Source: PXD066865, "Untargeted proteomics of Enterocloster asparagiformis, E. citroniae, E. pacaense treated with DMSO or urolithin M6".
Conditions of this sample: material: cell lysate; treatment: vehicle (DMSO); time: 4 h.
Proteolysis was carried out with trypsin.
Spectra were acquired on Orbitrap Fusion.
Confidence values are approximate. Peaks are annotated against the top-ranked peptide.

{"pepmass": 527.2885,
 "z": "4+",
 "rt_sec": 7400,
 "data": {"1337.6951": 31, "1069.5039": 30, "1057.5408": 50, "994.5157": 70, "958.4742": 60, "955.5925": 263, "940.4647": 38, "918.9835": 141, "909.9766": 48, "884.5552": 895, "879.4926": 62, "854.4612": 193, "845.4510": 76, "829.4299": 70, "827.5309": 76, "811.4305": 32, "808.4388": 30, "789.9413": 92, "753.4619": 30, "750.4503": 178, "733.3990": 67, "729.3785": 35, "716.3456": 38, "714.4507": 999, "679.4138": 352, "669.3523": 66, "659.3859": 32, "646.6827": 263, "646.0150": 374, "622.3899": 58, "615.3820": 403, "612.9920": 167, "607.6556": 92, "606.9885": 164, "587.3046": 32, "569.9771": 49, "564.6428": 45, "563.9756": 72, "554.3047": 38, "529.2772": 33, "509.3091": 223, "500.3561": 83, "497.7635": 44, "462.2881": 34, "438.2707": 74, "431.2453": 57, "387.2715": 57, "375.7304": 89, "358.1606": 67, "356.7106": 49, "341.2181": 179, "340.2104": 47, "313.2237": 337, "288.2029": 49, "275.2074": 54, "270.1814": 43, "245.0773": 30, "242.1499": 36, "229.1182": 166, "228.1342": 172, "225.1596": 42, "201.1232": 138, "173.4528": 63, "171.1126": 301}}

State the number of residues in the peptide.
The peptide is 19 residues long.

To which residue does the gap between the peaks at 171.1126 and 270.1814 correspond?
Measured gap 99.0688 versus residue mass 99.0684: a match to valine (V).

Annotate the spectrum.
y2+ +KK at 275.2074; y3+ +Y at 438.2707; y4+ +A at 509.3091; y5+ +I at 622.3899; y6+ +G at 679.4138; y6++ at 340.2104; y7+ +A at 750.4503; y7++ at 375.7304; y8+ +E at 879.4926; y9+ +D at 994.5157; y9++ at 497.7635; y10++ +L at 554.3047; y12+ +TE at 1337.6951; y12++ at 669.3523; y13++ +K at 733.3990; y14++ +L at 789.9413; y15++ +E at 854.4612; y15+++ at 569.9771; y16++ +E at 918.9835; y16+++ at 612.9920; y17+++ +V at 646.0150; b2+ +GL at 171.1126; b3+ +V at 270.1814; y8-H2O++ at 431.2453; y15-H2O++ at 845.4510; y16-H2O++ at 909.9766; internal AGI at 242.1499; internal VEE at 358.1606

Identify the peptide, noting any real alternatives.
GLVEELKTELDEAGIAYKK (confident, 99%)

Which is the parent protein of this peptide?
PEP-utilizing enzyme, TIM barrel domain protein (CLOSTASPAR_03322, C0D233, [Clostridium] asparagiforme), residues 77 to 95.

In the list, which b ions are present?
b2 and b3.

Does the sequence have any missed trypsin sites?
missed=2; after K7 and K18.